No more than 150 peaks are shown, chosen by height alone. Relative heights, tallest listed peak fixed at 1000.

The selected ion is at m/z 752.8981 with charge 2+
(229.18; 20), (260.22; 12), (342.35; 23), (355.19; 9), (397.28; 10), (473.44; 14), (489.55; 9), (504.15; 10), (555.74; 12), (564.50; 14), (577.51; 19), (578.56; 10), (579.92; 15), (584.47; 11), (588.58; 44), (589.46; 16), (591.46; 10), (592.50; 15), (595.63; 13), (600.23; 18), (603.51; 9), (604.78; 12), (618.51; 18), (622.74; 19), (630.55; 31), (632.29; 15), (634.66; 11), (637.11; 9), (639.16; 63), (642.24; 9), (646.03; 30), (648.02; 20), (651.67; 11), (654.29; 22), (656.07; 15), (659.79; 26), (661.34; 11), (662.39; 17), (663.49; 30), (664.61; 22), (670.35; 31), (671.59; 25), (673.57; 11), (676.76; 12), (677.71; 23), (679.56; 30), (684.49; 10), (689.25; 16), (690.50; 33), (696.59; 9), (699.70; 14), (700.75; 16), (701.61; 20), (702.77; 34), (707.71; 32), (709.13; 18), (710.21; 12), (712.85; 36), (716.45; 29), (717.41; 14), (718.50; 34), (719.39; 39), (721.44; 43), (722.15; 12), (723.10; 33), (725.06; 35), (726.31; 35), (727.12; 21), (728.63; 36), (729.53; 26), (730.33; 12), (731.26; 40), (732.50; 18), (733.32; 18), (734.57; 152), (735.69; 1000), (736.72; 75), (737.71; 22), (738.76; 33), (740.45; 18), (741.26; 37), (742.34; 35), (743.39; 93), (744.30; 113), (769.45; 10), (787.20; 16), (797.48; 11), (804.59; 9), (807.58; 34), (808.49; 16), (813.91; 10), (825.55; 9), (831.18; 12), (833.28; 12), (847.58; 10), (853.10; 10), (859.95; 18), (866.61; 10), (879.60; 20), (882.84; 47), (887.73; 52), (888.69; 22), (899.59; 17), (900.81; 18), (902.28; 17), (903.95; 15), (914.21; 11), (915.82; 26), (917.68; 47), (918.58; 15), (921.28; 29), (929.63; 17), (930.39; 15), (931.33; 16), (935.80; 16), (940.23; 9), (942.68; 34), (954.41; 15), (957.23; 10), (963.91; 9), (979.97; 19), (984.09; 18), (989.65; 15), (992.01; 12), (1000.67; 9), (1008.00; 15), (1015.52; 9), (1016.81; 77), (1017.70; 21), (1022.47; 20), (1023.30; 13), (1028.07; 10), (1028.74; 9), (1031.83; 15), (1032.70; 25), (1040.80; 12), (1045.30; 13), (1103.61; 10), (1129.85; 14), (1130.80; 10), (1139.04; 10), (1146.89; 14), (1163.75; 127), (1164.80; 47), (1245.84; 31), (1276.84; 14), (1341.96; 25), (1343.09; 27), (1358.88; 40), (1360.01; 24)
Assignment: DLIFEEGLDNVIK
ID confidence: very high
Lower-ranked matches: none close
Chemical formula: C68H109N15O23 | Error: -0.3 ppm | Observed mass: 1503.782 Da
Explained peaks: b2 = 229.18; b3 = 342.35; y5 = 588.58; y5 isotope = 589.46; y11++ = 639.16; precursor-H2O++ = 744.30; y8 = 887.73; y8 isotope = 888.69; b8 = 917.68; b8 isotope = 918.58; y9 = 1016.81; y9 isotope = 1017.70; b9 = 1032.70; y10 = 1163.75; y10 isotope = 1164.80; b11 = 1245.84; b12 = 1358.88; b12 isotope = 1360.01

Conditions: Origin (species): Selaginella moellendorffii. Conditions of this sample: run type: fraction series; material: green tissue; extract: native protein extract, size exclusion chromatography; fraction: SEC fraction 30. The protein sample was treated with trypsin for digestion. Analysis was carried out on Orbitrap Fusion Lumos. MS2 resolution: low (0.5 m/z tolerance).